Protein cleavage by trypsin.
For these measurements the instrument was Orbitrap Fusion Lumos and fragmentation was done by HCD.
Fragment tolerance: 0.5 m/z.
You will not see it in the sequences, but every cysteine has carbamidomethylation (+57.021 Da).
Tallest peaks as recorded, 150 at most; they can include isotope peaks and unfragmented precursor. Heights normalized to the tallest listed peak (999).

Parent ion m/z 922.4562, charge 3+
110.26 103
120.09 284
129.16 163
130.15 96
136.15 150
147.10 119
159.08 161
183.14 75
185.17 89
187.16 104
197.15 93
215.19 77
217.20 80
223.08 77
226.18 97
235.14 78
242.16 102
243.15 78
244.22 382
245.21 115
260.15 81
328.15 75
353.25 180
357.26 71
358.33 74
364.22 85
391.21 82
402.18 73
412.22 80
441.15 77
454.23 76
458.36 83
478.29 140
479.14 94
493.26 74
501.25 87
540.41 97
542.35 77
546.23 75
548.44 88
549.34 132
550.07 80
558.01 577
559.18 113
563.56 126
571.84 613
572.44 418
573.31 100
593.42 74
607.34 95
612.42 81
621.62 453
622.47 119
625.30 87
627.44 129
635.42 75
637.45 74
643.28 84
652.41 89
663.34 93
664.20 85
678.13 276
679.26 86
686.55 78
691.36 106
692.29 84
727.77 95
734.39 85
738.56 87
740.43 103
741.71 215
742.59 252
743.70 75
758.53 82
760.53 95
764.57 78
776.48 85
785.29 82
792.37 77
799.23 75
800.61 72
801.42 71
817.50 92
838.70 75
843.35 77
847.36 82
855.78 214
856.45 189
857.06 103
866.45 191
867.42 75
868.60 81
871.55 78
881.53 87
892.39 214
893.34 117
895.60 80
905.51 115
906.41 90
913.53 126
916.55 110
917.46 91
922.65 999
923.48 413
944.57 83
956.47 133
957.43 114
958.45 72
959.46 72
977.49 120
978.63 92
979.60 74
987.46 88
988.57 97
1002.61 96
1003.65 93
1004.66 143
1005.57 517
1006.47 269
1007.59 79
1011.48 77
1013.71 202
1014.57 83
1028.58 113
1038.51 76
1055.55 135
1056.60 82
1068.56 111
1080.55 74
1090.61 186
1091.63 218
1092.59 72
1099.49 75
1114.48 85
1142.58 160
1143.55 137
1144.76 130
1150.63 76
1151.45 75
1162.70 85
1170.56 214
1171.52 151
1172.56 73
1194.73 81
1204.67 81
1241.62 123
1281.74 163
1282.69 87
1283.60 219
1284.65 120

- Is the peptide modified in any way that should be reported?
  Yes, the peptide bears cyclisation to pyroglutamate on the N-terminus.

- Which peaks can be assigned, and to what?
  y(1) +K at 147.10; y(2) +P at 244.22; y(3) +F at 391.21; y(4) +S at 478.29; y(5) +D at 593.42; y(6) +F at 740.43; y(8) +TD at 956.47; y(9) +V at 1055.55; y(10) +D at 1170.56; y(11) +L at 1283.60; b(3) +[-17.0265]-QLQ at 353.25; b(6) +SNH at 691.36; b(8) +SN at 892.39; b(9) +L at 1005.57; b(10) +H at 1142.58; b(10)²⁺ at 571.84; b(11) +V at 1241.62; b(11)²⁺ at 621.62; b(12)²⁺ +L at 678.13; b(13)²⁺ +Q at 741.71; b(15)²⁺ +LD at 855.78; b(16)²⁺ +V at 905.51; b(18)²⁺ +TD at 1013.71; y(1)-H2O at 129.16; y(2)-H2O at 226.18; a(2) at 197.15; imm(F) at 120.09; b(8) 13C at 893.34; b(9) 13C at 1006.47; y(9) 13C at 1056.60; b(10) 13C at 1143.55; y(10) 13C at 1171.52; y(11) 13C at 1284.65

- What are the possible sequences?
  [-17.0265]-QLQSNHSNLHVLQLDVTDFDSFPK
Confidence in the match: 99%
Other contenders: none close

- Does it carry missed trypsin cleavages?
  Missed cleavages: none.

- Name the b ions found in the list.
  b3, b6, b8, b9, b10, b11, b12, b13, b15, b16 and b18.

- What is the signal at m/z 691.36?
  The peak at m/z 691.36 is assigned to b(6), which represents the first 6 residues (QLQSNH), charge 1+.